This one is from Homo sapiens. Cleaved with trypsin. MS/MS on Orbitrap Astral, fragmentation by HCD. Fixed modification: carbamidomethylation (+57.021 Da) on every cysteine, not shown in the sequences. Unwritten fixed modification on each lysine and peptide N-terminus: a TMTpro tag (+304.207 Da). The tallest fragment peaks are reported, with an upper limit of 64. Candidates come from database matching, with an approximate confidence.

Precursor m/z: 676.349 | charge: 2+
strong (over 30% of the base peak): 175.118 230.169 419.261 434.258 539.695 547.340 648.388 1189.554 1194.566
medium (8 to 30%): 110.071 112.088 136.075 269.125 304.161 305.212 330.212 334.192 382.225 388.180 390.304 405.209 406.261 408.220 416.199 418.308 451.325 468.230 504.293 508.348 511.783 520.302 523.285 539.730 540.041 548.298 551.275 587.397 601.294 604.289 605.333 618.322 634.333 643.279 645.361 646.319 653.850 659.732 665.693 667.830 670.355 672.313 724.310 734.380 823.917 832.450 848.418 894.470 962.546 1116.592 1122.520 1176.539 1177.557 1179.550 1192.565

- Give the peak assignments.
  * 175.12 = y1
* 304.16 = y2
* 405.21 = y3
* 618.32 = y5
* 419.26 = b1
* 605.33 = b2
* 734.38 = b3
* 848.42 = b4
* 388.18 = y3-NH3
* 601.29 = y5-NH3
* 667.83 = precursor-NH3^2
* 112.09 = imm R-NH3
* 305.21 = intact tag

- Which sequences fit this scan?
  NWENVTER, probability 99%

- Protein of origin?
  Superoxide dismutase [Mn], mitochondrial (SOD2, P04179), residues 209 to 216.